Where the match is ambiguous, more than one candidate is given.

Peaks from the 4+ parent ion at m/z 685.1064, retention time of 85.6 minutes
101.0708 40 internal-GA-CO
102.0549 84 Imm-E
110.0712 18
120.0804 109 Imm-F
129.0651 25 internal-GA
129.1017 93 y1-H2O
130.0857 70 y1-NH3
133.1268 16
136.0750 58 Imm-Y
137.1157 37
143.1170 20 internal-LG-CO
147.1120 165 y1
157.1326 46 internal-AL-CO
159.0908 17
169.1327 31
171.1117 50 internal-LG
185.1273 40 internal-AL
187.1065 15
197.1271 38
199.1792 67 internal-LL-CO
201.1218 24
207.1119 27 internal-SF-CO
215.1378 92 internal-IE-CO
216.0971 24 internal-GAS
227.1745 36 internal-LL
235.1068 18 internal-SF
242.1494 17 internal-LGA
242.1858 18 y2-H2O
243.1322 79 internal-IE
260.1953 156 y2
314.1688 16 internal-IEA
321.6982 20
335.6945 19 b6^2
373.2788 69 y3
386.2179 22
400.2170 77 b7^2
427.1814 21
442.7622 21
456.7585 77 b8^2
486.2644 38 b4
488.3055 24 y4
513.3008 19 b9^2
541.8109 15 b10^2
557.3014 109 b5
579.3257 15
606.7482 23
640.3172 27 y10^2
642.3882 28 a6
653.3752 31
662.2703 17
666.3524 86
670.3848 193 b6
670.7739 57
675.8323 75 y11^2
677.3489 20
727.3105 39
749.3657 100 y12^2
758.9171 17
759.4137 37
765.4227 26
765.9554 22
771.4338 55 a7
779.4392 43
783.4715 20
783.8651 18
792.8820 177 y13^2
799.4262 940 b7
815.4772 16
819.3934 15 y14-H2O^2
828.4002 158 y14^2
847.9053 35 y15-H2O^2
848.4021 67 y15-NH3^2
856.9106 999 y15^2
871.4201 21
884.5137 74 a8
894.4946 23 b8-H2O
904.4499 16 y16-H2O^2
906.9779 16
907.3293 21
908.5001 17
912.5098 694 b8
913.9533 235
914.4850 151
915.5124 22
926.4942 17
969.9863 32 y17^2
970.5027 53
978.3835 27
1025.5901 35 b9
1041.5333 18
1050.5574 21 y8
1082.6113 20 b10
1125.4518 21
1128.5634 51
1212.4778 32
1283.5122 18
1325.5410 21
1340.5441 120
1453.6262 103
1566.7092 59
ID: SRIEALELLGASFANDRENYDIIK
Chance of being right: 99%
Modifications: none; Chemical formula: C120H193N33O40; Theoretical neutral mass: 2736.4083 Da; Precursor error: -4.3 ppm; Share of listed intensity explained: 76%; Cleavages seen: 16 of 23; Taxon: Homo sapiens

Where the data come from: Taxon: Homo sapiens. Sample details: extract: whole proteome; method: triplex SILAC (light/medium/heavy), basic reversed-phase fractionation, Q Exactive; silac mix: light lenalidomide 1 uM, medium lenalidomide 10 uM, heavy DMSO; fraction: 20. The proteins had been digested by trypsin. Fragment ions were generated by HCD.